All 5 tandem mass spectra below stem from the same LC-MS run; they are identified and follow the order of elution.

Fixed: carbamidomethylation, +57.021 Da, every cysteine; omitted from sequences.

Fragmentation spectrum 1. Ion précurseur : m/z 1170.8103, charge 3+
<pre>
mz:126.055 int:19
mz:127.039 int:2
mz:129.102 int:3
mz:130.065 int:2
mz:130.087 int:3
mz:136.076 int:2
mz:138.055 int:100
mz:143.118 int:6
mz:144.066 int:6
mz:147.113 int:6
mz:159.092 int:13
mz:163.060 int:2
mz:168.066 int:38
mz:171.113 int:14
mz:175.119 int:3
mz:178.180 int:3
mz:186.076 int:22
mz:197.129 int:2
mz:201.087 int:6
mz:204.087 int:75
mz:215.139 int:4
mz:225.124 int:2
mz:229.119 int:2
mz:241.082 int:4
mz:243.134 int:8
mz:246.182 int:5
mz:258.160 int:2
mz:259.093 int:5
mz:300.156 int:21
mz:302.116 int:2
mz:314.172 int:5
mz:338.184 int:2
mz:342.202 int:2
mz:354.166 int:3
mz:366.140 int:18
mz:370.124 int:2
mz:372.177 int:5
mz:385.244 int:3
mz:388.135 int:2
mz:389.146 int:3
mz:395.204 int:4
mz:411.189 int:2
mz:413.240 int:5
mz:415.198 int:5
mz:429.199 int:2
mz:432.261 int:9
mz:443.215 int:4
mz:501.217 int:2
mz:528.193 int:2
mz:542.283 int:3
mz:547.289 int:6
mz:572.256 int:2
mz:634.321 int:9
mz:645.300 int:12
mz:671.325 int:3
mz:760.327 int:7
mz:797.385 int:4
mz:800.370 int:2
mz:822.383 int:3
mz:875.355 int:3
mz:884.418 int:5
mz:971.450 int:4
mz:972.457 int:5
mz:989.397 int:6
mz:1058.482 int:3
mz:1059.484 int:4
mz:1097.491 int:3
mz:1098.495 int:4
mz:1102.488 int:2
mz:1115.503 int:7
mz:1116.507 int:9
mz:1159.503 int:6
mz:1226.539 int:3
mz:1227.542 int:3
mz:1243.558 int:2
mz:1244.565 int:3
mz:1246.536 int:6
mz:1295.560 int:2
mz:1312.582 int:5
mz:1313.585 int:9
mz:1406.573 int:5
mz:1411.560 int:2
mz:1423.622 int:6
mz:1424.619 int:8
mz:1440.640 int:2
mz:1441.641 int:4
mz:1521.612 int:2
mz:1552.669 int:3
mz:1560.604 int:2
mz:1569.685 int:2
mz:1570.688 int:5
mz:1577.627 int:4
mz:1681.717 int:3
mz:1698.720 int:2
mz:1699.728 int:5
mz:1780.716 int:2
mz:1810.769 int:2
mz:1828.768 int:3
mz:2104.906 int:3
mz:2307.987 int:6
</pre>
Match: LDWLGN[+1403.5073]CSGLNDDSYGYR via the M+2 peak, probability 90%
Cleavages seen: 14 of 17
Protein match: Sodium/potassium-transporting ATPase subunit beta-1 (Atp1b1, P14094)
Protein's organism: Mus musculus
Precursor neutral mass: 3509.409 Da (M+2 peak)
Ions assigned: imm Y (136.076), oxonium HexNAc fragment (138.055), int LG-CO (143.118), oxonium HexNAc fragment (144.066), imm W (159.092), oxonium HexNAc-2H2O (168.066), int LG (171.113), y1 (175.119), oxonium HexNAc-H2O (186.076), oxonium HexNAc (204.087), b2 (229.119), int DW (302.116), y2 (338.184), oxonium HexHexNAc (366.140), y3 (395.204), b3 (415.198), oxonium Hex2HexNAc (528.193), y5 (645.300), y6 (760.327), y7 (875.355), y8 (989.397), y9 (1102.488), b10 (1116.507), y10 (1159.503), y11 (1246.536), y12 (1406.573), y14-NH3 (1560.604), y14 (1577.627), Y0 (2104.906), Y1 (2307.987)

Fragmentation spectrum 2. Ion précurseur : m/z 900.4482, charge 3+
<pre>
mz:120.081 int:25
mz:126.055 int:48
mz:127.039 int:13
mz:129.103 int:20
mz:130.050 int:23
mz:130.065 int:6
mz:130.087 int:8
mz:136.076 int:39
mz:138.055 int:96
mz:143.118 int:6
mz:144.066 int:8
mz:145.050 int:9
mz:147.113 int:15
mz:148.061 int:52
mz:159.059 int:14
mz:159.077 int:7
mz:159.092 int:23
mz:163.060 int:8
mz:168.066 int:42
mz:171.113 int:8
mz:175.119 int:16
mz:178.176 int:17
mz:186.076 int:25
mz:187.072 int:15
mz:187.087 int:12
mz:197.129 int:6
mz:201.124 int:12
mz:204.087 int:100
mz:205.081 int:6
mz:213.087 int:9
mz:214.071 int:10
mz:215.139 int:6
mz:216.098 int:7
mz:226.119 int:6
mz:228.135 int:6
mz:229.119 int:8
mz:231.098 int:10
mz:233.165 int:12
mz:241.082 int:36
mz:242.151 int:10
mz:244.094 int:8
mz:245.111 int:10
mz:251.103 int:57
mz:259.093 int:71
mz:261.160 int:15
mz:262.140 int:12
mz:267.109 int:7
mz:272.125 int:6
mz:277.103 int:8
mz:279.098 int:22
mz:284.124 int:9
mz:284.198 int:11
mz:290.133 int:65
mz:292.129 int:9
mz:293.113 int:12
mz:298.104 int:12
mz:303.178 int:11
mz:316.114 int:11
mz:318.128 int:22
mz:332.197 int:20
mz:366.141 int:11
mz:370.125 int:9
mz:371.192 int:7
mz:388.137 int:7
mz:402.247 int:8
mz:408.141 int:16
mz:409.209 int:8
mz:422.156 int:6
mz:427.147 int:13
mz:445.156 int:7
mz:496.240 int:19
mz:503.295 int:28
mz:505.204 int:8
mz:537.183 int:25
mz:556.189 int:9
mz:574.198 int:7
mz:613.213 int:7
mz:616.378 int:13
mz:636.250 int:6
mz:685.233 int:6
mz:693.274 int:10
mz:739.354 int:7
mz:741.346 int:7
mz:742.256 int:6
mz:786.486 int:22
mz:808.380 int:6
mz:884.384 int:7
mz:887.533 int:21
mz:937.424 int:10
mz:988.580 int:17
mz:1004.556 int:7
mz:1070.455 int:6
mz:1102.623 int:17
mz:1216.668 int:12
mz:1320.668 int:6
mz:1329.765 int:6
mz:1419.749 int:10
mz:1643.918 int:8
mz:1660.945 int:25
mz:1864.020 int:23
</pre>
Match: LFALNNTTGLITVQR with an N-glycan of about 1038 Da, composition not settled, probability 90%
Precursor neutral mass: 2698.323 Da
Ions assigned: imm F (120.081), oxonium HexNAc fragment (138.055), oxonium HexNAc fragment (144.066), oxonium HexNAc-2H2O (168.066), y1 (175.119), oxonium HexNAc-H2O (186.076), oxonium HexNAc (204.087), a2 (233.165), b2 (261.160), int GLI (284.198), y2 (303.178), b3 (332.197), oxonium HexHexNAc (366.141), y3 (402.247), y4 (503.295), y5 (616.378), y7 (786.486), y8 (887.533), y9 (988.580), y10 (1102.623), y11 (1216.668), Y0 (1660.945), Y1 (1864.020)

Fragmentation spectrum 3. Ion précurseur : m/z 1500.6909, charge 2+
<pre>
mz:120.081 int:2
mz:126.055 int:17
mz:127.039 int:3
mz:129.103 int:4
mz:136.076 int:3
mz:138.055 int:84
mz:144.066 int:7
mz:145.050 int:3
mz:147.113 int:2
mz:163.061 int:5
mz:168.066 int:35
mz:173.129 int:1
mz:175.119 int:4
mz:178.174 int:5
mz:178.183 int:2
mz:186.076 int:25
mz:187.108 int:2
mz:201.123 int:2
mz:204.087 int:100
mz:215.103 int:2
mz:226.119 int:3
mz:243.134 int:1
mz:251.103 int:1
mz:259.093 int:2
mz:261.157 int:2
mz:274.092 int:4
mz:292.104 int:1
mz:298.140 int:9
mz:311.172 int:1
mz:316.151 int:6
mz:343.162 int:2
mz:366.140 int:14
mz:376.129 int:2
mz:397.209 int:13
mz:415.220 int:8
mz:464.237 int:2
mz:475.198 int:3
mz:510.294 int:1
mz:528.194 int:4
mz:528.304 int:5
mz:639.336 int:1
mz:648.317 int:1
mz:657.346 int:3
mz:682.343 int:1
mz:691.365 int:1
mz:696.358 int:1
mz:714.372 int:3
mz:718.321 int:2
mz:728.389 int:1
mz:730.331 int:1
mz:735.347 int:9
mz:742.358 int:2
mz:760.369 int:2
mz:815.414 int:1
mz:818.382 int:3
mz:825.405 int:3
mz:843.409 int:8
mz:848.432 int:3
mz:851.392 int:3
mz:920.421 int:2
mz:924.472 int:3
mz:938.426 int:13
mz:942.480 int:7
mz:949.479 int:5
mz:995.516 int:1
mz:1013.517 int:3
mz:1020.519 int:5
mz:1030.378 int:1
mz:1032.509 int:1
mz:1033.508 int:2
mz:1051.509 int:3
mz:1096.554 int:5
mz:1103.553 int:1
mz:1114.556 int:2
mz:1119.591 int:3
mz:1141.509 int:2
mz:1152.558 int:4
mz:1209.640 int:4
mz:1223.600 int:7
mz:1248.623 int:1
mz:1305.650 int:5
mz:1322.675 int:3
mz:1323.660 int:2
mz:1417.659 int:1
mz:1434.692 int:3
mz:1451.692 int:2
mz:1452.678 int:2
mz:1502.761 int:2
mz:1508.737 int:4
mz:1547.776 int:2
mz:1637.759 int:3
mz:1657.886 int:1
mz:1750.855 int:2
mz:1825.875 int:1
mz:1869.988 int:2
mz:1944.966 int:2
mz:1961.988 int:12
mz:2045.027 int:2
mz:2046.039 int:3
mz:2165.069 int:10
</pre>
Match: DVTVIEGEVATISCQVNK plus an N-glycan near 1038 Da; its composition is open, probability 90%
Precursor neutral mass: 2999.367 Da
Ions assigned: y1-H2O (129.103), oxonium HexNAc fragment (138.055), oxonium HexNAc fragment (144.066), y1 (147.113), oxonium HexNAc-2H2O (168.066), int VT-CO (173.129), oxonium HexNAc-H2O (186.076), a2 (187.108), int VT (201.123), oxonium HexNAc (204.087), b2 (215.103), int IE (243.134), y2 (261.157), b3-H2O (298.140), b3 (316.151), oxonium HexHexNAc (366.140), int SCQ (376.129), b4-H2O (397.209), b4 (415.220), int SCQV (475.198), b5-H2O (510.294), oxonium Hex2HexNAc (528.194), b5 (528.304), b6-H2O (639.336), y5 (648.317), b6 (657.346), b7-H2O (696.358), b7 (714.372), y6-NH3 (718.321), y6 (735.347), y15-NH3^2 (815.414), b8-H2O (825.405), b8 (843.409), y7 (848.432), b9-H2O (924.472), b9 (942.480), y8 (949.479), b10 (1013.517), y9 (1020.519), b11-H2O (1096.554), b11 (1114.556), y10 (1119.591), b12-H2O (1209.640), y11 (1248.623), y12 (1305.650), y13-NH3 (1417.659), y13 (1434.692), y14 (1547.776), Y0 (1961.988), Y1 (2165.069)

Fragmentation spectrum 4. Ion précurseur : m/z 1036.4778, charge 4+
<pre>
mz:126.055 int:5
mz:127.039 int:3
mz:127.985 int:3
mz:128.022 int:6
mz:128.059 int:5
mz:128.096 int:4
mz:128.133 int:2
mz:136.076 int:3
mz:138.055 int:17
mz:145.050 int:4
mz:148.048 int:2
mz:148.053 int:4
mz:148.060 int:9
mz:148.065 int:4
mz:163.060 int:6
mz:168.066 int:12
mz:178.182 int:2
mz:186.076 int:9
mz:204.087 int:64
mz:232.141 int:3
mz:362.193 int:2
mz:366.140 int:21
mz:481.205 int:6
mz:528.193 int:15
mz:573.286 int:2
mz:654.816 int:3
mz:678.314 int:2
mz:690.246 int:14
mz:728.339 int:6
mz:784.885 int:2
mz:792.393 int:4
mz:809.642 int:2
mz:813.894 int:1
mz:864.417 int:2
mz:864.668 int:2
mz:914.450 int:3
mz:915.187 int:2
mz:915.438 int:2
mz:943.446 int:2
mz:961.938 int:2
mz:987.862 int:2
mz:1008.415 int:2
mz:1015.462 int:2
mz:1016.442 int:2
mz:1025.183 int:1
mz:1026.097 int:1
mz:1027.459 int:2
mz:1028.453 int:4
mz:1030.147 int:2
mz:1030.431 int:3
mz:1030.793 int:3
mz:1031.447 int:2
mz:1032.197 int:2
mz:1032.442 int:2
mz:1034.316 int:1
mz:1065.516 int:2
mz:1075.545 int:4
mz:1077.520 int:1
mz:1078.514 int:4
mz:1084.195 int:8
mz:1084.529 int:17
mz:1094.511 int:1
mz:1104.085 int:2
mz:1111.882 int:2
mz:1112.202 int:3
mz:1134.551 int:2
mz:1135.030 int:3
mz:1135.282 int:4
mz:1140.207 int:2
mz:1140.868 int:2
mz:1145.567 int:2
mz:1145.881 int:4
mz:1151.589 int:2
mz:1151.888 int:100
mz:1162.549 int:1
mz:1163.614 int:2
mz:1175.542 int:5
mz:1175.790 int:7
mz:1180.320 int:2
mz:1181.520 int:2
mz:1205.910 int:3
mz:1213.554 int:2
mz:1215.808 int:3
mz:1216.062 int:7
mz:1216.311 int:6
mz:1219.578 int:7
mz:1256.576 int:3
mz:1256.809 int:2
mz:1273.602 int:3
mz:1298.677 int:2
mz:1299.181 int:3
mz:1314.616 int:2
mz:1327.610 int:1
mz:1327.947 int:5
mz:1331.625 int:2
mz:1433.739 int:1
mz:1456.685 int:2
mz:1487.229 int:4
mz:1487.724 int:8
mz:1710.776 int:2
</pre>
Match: DDLHPTLPAGQYFLN[+892.3172]ITYNYPVHSFDGR, probability 90%
Cleavages seen: 9 of 27
Protein match: Cell cycle control protein 50A (Tmem30a, Q8VEK0)
Protein's organism: Mus musculus
Precursor neutral mass: 4141.882 Da
Ions assigned: imm Y (136.076), oxonium HexNAc fragment (138.055), oxonium HexNAc-2H2O (168.066), oxonium HexNAc-H2O (186.076), oxonium HexNAc (204.087), y2 (232.141), oxonium HexHexNAc (366.140), b4 (481.205), oxonium Hex2HexNAc (528.193), b11^2 (573.286), b12^2 (654.816), b13^2 (728.339), b14^2 (784.885), b7 (792.393), y8 (914.450), y9 (1077.520), b19-H2O^2 (1078.514), Y0^3 (1084.195), Y0^3 iso1 (1084.529), b11 (1145.567), Y1^3 (1151.888), Y2^3 (1219.578), Y3^3 (1273.602), Y4^3 (1327.610), Y4^3 iso1 (1327.947)

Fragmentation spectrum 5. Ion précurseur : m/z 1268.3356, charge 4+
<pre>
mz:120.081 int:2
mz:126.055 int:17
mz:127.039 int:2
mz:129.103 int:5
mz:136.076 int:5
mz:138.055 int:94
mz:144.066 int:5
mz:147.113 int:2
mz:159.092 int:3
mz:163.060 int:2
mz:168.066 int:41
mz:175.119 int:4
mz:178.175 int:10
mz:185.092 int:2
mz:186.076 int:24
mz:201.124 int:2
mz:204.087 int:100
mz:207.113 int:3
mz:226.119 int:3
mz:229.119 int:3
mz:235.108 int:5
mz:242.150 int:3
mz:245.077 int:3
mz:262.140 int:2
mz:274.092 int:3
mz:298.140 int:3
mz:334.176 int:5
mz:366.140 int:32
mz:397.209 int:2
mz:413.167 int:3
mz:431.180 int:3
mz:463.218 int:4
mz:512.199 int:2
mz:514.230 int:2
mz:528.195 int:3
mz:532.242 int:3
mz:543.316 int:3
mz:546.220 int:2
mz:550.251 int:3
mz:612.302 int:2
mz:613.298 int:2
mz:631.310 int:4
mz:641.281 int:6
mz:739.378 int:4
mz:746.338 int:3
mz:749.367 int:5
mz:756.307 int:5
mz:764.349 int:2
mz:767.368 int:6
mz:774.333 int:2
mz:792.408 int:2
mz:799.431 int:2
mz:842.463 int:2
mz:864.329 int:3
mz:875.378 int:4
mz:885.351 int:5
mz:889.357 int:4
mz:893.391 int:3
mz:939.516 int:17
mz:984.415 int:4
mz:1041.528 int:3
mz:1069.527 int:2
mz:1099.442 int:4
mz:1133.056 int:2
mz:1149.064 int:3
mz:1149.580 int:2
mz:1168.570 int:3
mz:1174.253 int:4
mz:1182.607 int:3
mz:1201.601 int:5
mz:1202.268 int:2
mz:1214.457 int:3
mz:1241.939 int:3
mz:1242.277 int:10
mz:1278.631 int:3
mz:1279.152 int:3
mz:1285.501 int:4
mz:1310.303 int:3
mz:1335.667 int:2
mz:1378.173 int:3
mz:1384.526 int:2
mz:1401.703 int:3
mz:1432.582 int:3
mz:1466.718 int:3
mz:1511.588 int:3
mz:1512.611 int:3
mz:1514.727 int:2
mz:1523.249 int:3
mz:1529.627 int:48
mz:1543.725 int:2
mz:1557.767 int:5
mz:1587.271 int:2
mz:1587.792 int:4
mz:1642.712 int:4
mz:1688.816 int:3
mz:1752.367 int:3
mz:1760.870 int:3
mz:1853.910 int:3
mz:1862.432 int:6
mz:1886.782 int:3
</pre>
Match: SPSLASSHPSLHGALDTLTHATNFLNMMLQSNK carrying about 1550 Da of N-glycan of unsettled composition, probability 90%
Precursor neutral mass: 5069.313 Da
Ions assigned: imm F (120.081), y1-H2O (129.103), oxonium HexNAc fragment (138.055), oxonium HexNAc fragment (144.066), y1 (147.113), oxonium HexNAc-2H2O (168.066), b2 (185.092), oxonium HexNAc-H2O (186.076), int SL (201.124), oxonium HexNAc (204.087), int LD (229.119), int LQ (242.150), oxonium HexHexNAc (366.140), oxonium HexHexNAcFuc (512.199), oxonium Hex2HexNAc (528.195), b7-H2O (612.302), y10^2 (613.298), a8 (739.378), b8-H2O (749.367), b8 (767.368), Y0^3 (1174.253), b12 (1201.601), Y1^3 (1241.939), Y1^3 iso1 (1242.277), b25^2 (1278.631), b26^2 (1335.667), b28^2 (1466.718), b29-NH3^2 (1514.727), b29^2 (1523.249), b16 (1557.767), b30^2 (1587.271), Y0^2 (1760.870), Y1^2 (1862.432)

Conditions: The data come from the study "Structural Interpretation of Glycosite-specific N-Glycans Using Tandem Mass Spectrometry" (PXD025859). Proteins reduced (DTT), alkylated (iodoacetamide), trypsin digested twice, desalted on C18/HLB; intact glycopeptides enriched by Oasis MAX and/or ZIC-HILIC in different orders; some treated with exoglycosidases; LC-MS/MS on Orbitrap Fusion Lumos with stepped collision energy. The protease used was trypsin. MS instrument: Orbitrap Fusion Lumos | fragmentation: HCD.